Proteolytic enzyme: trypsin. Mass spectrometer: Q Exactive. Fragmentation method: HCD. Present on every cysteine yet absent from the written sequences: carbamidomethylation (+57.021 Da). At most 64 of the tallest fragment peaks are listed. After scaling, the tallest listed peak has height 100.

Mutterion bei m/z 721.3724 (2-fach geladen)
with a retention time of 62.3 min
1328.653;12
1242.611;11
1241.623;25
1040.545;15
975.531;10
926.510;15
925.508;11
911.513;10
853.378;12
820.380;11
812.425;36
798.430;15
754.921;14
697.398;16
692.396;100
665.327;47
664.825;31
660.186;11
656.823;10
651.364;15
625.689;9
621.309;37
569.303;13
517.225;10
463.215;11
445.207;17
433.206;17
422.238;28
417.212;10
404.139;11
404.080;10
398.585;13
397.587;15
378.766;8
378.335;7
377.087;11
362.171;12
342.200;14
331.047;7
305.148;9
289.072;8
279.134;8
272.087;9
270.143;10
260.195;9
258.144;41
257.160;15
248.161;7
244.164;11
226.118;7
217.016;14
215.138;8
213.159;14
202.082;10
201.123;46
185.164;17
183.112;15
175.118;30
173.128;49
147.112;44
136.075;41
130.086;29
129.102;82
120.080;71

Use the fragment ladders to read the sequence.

The precursor sits at m/z 721.3724 with charge 2+, so the neutral mass is 1440.730 Da.

y fragments, read from the C-terminus, starting with one water and one proton (19.018):
y1 147.112: +128.094 = K
y3 422.238: +275.126 = maybe F + Q, or K + M(+15.99); order not shown
y4 569.303: +147.065 = F
y5 697.398: +128.095 = K
y6 812.425: +115.027 = D
y7 925.508: +113.083 = L/I
y8 1040.545: +115.037 = D
y10 1241.623: +201.078 = maybe N + S; order not shown
y11 1328.653: +87.030 = S
The last y ion falls 113.08 short of MH+, which corresponds to L/I

Take a proton (1.007) as the start and read the b series from the N-terminus:
b2 201.123: +200.116 = maybe L/I + S, or T + V; order not shown
b ion 517.225: +316.102 = a stretch that the mass alone does not identify

Together the steps give LS<201.078>DLDKF<275.126>K, with each open stretch written as its mass. L = Leu or Ile.

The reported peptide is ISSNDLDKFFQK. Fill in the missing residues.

Gap 201.078 -> SN (201.075)
Gap 275.126 -> FQ (275.127)
Whole peptide: calculated 1440.725 Da, measured 1440.730.

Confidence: 99%
What each peak is:
129.102	y1-H2O
120.080	F immonium
173.128	a2
665.327	y11^2 13C
201.123	b2
147.112	y1
258.144	y2-NH3
621.309	y10^2
812.425	y6
664.825	y11^2
130.086	y1-NH3
422.238	y3
1241.623	y10
697.398	y5
257.160	y2-H2O
1040.545	y8
183.112	b2-H2O
569.303	y4
1328.653	y11
404.139	int. SSND
925.508	y7
517.225	b5
270.143	b3-H2O
202.082	int. SN